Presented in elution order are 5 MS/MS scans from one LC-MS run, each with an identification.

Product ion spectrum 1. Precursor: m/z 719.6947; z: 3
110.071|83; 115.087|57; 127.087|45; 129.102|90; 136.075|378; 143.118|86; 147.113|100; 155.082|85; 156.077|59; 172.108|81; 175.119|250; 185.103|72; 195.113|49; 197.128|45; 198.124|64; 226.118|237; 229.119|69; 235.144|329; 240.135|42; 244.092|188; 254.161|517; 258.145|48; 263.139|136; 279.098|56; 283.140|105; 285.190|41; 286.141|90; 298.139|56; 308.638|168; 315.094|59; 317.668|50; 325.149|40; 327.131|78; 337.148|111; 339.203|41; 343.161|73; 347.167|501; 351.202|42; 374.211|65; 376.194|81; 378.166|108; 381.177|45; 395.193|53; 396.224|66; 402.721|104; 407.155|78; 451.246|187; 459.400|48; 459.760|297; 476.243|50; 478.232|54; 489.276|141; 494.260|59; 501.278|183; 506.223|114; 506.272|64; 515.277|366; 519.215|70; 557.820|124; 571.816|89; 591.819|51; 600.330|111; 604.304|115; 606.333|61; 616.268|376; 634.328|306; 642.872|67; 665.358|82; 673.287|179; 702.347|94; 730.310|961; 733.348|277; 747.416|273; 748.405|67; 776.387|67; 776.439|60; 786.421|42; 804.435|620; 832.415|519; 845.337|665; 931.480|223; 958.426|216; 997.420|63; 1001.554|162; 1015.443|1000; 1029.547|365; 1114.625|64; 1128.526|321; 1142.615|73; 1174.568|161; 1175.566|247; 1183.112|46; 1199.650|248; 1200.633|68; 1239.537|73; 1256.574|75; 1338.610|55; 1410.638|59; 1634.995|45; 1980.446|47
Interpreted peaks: 175.119 is y1, 347.167 is y3, 519.215 is y5, 616.268 is y6, 308.638 is y6^2, 673.287 is y7, 337.148 is y7^2, 730.310 is y8, 845.337 is y9, 958.426 is y10, 1015.443 is y11, 1128.526 is y12, 1256.574 is y13, 254.161 is b2, 634.328 is b6, 317.668 is b6^2, 747.416 is b7, 374.211 is b7^2, 804.435 is b8, 402.721 is b8^2, 451.246 is b9^2, 1029.547 is b10, 515.277 is b10^2, 571.816 is b11^2, 1199.650 is b12, 600.330 is b12^2, 786.421 is b8-H2O, 506.272 is b10-H2O^2, 591.819 is b12-NH3^2, 606.333 is a6, 776.439 is a8, 1001.554 is a10, 127.087 is int. PG-CO, 155.082 is int. PG, 198.124 is int. PQ-CO, 226.118 is int. PQ, 229.119 is int. LD, 283.140 is int. GPQ, 286.141 is int. GLD, 327.131 is int. DGGP, 339.203 is int. PQL, 343.161 is int. GLDG, 381.177 is int. PGPE, 396.224 is int. LGPQ, 494.260 is int. PGPEL
Best match: PRPGPELGPQLGLDGGPGDGDR, firm
Chemical formula: C91H145N29O32 | Monoisotopic mass: 2156.0610 Da | Bonds covered: 15 of 21 | Organism: Homo sapiens | Residues whose order the peaks leave open: P1-R2, P3-E6, G18-D19, G20-D21

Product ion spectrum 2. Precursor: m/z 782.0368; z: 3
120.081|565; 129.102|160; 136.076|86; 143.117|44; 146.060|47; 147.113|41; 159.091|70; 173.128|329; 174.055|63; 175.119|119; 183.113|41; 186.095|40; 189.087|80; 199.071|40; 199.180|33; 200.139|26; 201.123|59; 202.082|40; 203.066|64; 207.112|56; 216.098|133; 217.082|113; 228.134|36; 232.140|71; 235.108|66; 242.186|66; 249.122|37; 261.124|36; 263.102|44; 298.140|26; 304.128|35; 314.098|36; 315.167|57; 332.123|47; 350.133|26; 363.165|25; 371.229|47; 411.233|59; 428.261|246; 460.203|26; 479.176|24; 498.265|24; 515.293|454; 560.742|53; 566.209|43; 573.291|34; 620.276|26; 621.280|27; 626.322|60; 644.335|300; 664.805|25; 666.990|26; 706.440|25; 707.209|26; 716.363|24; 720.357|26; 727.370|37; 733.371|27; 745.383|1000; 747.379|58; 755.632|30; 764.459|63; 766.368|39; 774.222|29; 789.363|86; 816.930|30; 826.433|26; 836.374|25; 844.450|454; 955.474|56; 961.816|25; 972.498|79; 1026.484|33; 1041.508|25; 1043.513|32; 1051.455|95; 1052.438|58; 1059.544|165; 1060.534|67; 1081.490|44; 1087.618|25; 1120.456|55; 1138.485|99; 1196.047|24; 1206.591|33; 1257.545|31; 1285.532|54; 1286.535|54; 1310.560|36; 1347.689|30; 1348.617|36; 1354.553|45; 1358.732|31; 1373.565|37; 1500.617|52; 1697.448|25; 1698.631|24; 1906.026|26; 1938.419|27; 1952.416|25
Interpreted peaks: 175.119 is y1, 232.140 is y2, 428.261 is y4, 515.293 is y5, 644.335 is y6, 745.383 is y7, 844.450 is y8, 1059.544 is y10, 242.186 is b2, 371.229 is b3, 573.291 is b5, 789.363 is b7, 1051.455 is b9, 1138.485 is b10, 411.233 is y4-NH3, 498.265 is y5-NH3, 626.322 is y6-H2O, 727.370 is y7-H2O, 826.433 is y8-H2O, 955.474 is y9-NH3, 460.203 is b8-NH3^2, 560.742 is b10-H2O^2, 173.128 is int. VT-CO, 183.113 is int. VT-H2O, 189.087 is int. ES-CO, 199.071 is int. ES-H2O, 200.139 is int. QV-CO, 201.123 is int. VT, 203.066 is int. SD, 207.112 is int. SF-CO, 216.098 is int. SQ, 217.082 is int. ES, 228.134 is int. QV, 235.108 is int. SF, 263.102 is int. FD, 315.167 is int. SQV, 332.123 is int. FDS-H2O, 350.133 is int. FDS, 363.165 is int. FSQ, 479.176 is int. DSEF, 120.081 is imm F
Best match: LKESDSEFDSFSQVTESPVGR, firm
Chemical formula: C100H154N26O39 | Monoisotopic mass: 2343.0866 Da | Bonds covered: 14 of 20 | Organism: Homo sapiens | Residues whose order the peaks leave open: L1-K2, S4-D5, S6-E7, F8-D9, S12-Q13, P18-V19

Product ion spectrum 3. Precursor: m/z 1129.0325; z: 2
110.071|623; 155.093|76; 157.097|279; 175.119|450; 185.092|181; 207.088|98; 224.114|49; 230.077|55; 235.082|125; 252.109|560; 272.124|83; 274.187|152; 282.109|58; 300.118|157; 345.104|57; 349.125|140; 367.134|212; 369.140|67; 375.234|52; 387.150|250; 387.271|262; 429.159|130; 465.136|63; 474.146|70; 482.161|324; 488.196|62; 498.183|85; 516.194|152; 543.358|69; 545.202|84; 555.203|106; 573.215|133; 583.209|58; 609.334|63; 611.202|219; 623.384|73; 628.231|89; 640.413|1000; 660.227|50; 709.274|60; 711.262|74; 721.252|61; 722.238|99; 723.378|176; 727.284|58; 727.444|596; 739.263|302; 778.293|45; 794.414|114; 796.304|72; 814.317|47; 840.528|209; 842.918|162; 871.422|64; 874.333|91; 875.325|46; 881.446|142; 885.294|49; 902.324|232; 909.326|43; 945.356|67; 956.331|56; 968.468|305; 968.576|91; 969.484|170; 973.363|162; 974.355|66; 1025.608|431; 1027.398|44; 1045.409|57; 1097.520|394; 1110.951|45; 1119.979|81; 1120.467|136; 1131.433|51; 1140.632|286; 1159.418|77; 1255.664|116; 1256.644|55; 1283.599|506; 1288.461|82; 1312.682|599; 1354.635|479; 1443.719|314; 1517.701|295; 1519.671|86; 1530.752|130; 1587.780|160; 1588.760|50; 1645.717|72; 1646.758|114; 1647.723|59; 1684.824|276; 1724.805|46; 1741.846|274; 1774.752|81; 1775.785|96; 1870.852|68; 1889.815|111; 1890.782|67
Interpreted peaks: 175.119 is y1, 274.187 is y2, 387.271 is y3, 543.358 is y5, 640.413 is y6, 727.444 is y7, 840.528 is y8, 968.576 is y9, 1025.608 is y10, 1140.632 is y11, 1255.664 is y12, 1312.682 is y13, 1443.719 is y14, 1530.752 is y15, 1587.780 is y16, 1684.824 is y17, 842.918 is y17^2, 1741.846 is y18, 871.422 is y18^2, 185.092 is b2, 272.124 is b3, 387.150 is b4, 516.194 is b5, 573.215 is b6, 727.284 is b8, 814.317 is b9, 945.356 is b10, 623.384 is y6-NH3, 1724.805 is y18-NH3, 369.140 is b4-H2O, 498.183 is b5-H2O, 555.203 is b6-H2O, 709.274 is b8-H2O, 796.304 is b9-H2O, 157.097 is a2, 488.196 is a5, 282.109 is int. PSD-H2O, 300.118 is int. PSD, 345.104 is int. GDDG, 429.159 is int. PSDE, 545.202 is int. PGSMGD
Best match: SPSDEGPGSMGDDGQLSPGVLVR, good
Chemical formula: C92H149N27O37S | Monoisotopic mass: 2256.0328 Da | Bonds covered: 20 of 22 | Organism: Homo sapiens | Residues whose order the peaks leave open: S1-P2, G19-V20

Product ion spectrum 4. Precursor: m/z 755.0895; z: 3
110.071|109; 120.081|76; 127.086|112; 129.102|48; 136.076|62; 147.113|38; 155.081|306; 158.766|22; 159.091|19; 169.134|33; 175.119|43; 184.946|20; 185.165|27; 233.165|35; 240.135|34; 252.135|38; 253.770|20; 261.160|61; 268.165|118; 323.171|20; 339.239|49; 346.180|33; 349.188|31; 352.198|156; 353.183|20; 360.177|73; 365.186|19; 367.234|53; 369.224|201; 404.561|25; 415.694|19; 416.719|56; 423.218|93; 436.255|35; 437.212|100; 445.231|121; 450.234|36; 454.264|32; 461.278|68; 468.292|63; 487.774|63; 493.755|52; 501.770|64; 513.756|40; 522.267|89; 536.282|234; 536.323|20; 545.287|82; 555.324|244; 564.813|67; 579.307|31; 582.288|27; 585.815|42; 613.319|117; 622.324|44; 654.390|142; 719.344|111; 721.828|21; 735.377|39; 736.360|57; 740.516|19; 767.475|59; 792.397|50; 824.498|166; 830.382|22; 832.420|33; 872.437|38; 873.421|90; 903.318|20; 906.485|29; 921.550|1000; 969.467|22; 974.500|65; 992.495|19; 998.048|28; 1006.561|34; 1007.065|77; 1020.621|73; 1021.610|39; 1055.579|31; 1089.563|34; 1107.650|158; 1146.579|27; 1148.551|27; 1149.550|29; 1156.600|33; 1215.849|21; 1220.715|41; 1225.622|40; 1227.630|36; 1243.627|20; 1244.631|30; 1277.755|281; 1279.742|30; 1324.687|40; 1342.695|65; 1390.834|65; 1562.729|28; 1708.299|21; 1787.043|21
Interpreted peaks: 175.119 is y1, 369.224 is y3, 468.292 is y4, 555.324 is y5, 654.390 is y6, 767.475 is y7, 824.498 is y8, 921.550 is y9, 461.278 is y9^2, 1020.621 is y10, 1107.650 is y11, 1277.755 is y13, 1390.834 is y14, 1006.561 is y20^2, 155.081 is b2, 252.135 is b3, 349.188 is b4, 450.234 is b5, 622.324 is b7, 736.360 is b8, 873.421 is b9, 437.212 is b9^2, 493.755 is b10^2, 522.267 is b11^2, 1156.600 is b12, 1243.627 is b13, 1342.695 is b14, 352.198 is y3-NH3, 998.048 is y20-NH3^2, 719.344 is b8-NH3, 969.467 is b10-NH3, 513.756 is b11-NH3^2, 1225.622 is b13-H2O, 613.319 is b13-H2O^2, 1324.687 is b14-H2O, 127.086 is a2, 268.165 is int. PGL, 353.183 is int. GPPT, 367.234 is int. VPGL, 454.264 is int. PGLVS, 582.288 is int. PPTTAN, 110.071 is imm H, 1007.065 is y20^2 13C, 1244.631 is b13 13C
Best match: PGPPTTANHLGLSVPGLVSVPPR, firm
Chemical formula: C102H167N29O29 | Monoisotopic mass: 2262.2485 Da | Bonds covered: 19 of 22 | Organism: Homo sapiens | Residues whose order the peaks leave open: P1-G2, T6-A7

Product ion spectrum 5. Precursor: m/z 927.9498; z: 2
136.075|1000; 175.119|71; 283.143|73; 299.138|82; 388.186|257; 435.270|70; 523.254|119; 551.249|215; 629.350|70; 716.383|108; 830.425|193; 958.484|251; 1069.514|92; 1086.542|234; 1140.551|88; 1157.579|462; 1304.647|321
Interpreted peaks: 175.119 is y1, 435.270 is y3, 629.350 is y5, 716.383 is y6, 830.425 is y7, 958.484 is y8, 1086.542 is y9, 1157.579 is y10, 1304.647 is y11, 388.186 is b3, 551.249 is b4, 1069.514 is y9-NH3, 1140.551 is y10-NH3, 523.254 is a4, 136.075 is imm Y
Best match: [Gln->pyro-Glu]-QLYYFAQQNSGHFLR, firm
Chemical formula: C87H119N23O23 | Monoisotopic mass: 1853.8849 Da | Bonds covered: 10 of 14 | Organism: Homo sapiens | Residues whose order the peaks leave open: Q1-Y3, G11-H12, F13-L14

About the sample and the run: The sample was obtained from Homo sapiens. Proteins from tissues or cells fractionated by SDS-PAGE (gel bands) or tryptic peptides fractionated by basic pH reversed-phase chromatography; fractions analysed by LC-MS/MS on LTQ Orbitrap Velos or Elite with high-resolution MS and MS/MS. Experimental condition: clinical group: histologically normal; time: adult; material: B cells; extract: basic reversed-phase peptide fractionation; method: basic reversed-phase fractionation, LTQ Orbitrap Elite; fraction: 03. The peptides result from digestion with trypsin. Fragmentation type: HCD.